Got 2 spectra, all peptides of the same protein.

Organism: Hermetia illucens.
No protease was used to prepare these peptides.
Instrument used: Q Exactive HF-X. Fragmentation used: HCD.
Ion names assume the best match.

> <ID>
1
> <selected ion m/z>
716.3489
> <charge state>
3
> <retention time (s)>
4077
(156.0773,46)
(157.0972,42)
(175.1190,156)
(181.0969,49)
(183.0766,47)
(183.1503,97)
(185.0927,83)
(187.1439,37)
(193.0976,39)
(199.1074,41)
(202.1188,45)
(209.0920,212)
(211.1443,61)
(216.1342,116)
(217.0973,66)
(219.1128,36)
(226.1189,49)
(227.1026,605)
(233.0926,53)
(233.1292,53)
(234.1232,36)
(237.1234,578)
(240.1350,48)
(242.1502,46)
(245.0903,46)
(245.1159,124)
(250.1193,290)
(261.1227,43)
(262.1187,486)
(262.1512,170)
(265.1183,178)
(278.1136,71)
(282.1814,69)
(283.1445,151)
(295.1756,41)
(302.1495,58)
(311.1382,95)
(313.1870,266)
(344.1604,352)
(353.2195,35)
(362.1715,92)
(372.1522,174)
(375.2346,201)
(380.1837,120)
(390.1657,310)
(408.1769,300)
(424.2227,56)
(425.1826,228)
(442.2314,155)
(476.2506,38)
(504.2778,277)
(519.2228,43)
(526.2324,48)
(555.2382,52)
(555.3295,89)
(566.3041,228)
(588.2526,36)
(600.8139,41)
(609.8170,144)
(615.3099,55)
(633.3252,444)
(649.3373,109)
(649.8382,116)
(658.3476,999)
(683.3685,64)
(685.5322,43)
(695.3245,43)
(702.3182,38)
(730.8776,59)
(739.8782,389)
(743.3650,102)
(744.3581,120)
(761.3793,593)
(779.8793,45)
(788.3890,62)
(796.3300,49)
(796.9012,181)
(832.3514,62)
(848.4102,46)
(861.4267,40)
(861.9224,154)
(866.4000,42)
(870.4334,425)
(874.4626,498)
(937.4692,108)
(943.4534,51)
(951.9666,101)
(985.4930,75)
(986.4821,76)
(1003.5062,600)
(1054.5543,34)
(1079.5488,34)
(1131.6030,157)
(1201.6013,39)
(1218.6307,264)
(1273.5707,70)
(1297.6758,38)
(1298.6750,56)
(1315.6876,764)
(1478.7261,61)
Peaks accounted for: y1 +R (175.1190), y2 +S (262.1512), y3 +L (375.2346), y4 +E (504.2778), y5 +E (633.3252), y6 +Q (761.3793), y7 +L (874.4626), y8 +E (1003.5062), y9 +K (1131.6030), y9^2+ (566.3041), y10 +S (1218.6307), y10^2+ (609.8170), y11 +P (1315.6876), y11^2+ (658.3476), y12^2+ +Y (739.8782), y13^2+ +N (796.9012), y14^2+ +F (870.4334), y15^2+ +Y (951.9666), b2 +(ac)-TT (245.1159), b3 +Y (408.1769), b6 +FNY (832.3514), b10 (1273.5707), b15^2+ (943.4534), y5-18 (615.3099), y6-18 (743.3650), y6-17 (744.3581), y8-18 (985.4930), y8-17 (986.4821), y10-17 (1201.6013), y10-18^2+ (600.8139), y11-18 (1297.6758), y11-18^2+ (649.3373), y11-17^2+ (649.8382), y12-18^2+ (730.8776), y13-17^2+ (788.3890), y14-18^2+ (861.4267), y14-17^2+ (861.9224), b2-18 (227.1026), b3-18 (390.1657), a3 (380.1837), int(PS-28) (157.0972), int(PS) (185.0927), int(SK) (216.1342), int(YP-28) (233.1292), int(FN-28) (234.1232), int(TY-28) (237.1234), int(LQ) (242.1502), int(NY-28) (250.1193), int(YP) (261.1227), int(FN) (262.1187), int(TY) (265.1183), int(NY) (278.1136), int(YF-28) (283.1445), int(PSK-18) (295.1756), int(YF) (311.1382), int(PSK) (313.1870), int(YFN) (425.1826), int(PSKE) (442.2314), int(YPSK) (476.2506), int(TYFN) (526.2324), int(PSKELQ) (683.3685), y11-18 iso1 (1298.6750)
Top hit: (ac)-TTYFNYPSKELQEELSR - 99%

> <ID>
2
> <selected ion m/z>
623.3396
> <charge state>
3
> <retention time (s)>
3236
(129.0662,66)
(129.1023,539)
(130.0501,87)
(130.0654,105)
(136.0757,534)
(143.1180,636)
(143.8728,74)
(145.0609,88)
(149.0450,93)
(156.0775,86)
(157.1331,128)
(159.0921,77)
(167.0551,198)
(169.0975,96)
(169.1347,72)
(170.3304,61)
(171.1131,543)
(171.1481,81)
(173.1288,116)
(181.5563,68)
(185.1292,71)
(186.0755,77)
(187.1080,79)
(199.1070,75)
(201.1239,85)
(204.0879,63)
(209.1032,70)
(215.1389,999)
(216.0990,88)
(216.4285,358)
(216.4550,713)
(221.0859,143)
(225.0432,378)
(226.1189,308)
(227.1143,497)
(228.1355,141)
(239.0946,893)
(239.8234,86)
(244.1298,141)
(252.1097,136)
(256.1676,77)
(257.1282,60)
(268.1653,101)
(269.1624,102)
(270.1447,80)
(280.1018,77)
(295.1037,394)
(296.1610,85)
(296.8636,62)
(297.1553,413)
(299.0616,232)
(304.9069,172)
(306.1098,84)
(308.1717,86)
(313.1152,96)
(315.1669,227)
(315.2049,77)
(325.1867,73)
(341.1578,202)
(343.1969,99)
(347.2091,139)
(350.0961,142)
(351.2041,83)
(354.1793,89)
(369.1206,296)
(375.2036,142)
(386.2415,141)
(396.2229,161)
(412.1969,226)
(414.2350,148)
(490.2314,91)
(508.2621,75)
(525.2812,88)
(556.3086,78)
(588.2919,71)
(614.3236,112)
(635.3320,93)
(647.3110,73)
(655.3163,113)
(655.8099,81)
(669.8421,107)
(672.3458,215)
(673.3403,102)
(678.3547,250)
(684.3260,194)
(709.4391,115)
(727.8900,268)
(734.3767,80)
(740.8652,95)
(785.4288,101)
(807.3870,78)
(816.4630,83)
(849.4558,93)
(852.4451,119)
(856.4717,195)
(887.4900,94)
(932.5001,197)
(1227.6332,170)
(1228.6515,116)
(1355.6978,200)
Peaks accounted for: y2 +HA (227.1143), y3 +N (341.1578), y4 +A (412.1969), y5 +I (525.2812), y6 +F (672.3458), y7 +L (785.4288), y8 +A (856.4717), y12 (1227.6332), y12^2+ (614.3236), y14 +GA (1355.6978), y14^2+ (678.3547), y15^2+ +V (727.8900), y18^2+ +GSV (849.4558), b2 +VA (171.1131), b3 +G (228.1355), b4 +S (315.1669), b5 +V (414.2350), y2-18 (209.1032), y6-17 (655.3163), y14-17^2+ (669.8421), b4-18 (297.1553), b5-18 (396.2229), a2 (143.1180), a5 (386.2415), int(AGS) (216.0990), int(GSV-18) (226.1189), int(GSV) (244.1298), int(VVG) (256.1676), int(GSVV) (343.1969)
Top hit: VAGSVVGAGADKALFIANHA - 99%

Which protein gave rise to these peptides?
Fructose-bisphosphate aldolase (HERILL_LOCUS15034, A0A7R8V4G4).

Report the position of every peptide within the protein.
TTYFNYPSKELQEELSR (2-18), VAGSVVGAGADKALFIANHA (344-363).

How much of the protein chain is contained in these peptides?
Coverage 10% (37/364 residues).